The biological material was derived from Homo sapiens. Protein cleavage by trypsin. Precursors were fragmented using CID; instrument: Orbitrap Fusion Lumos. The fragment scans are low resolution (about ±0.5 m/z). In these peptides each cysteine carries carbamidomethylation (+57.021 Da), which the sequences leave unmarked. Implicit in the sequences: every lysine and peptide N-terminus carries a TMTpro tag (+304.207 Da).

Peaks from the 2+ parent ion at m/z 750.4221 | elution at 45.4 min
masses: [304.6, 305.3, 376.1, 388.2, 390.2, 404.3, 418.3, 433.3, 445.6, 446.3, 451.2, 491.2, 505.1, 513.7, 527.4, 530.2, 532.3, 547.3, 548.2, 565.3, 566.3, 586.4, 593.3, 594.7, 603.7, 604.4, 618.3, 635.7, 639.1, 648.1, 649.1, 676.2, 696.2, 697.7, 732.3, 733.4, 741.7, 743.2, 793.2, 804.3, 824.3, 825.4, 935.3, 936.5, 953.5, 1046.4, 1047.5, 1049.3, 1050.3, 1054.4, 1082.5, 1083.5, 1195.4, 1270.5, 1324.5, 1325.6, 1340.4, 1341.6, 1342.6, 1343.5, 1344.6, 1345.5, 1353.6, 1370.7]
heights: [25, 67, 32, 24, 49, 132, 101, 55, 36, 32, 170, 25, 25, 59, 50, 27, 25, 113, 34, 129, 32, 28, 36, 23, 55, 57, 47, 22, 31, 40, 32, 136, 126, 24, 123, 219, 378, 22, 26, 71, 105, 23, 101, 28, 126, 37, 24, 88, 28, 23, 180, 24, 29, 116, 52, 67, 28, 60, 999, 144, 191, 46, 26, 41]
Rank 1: LEEQMNK
How sure: secure
Modified residues: only the fixed ones; Formula: C52[13C]14H112N12[15N]4O20S; Precursor mass error: -0.9 ppm; Matched intensity: 39%; Backbone bonds with an ion: 6 of 6; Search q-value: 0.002; Measured neutral mass: 1498.830 Da; Order not shown by the fragments: none
Annotation: [(390.2, "a1"), (418.3, "b1"), (433.3, "y1-H2O"), (451.2, "y1"), (547.3, "b2"), (565.3, "y2"), (566.3, "y2 isotope"), (648.1, "a3"), (676.2, "b3"), (696.2, "y3"), (741.7, "parent-H2O^2+"), (804.3, "b4"), (824.3, "y4"), (825.4, "y4 isotope"), (935.3, "b5"), (936.5, "b5 isotope"), (953.5, "y5"), (1049.3, "b6"), (1050.3, "b6 isotope"), (1082.5, "y6"), (1083.5, "y6 isotope")]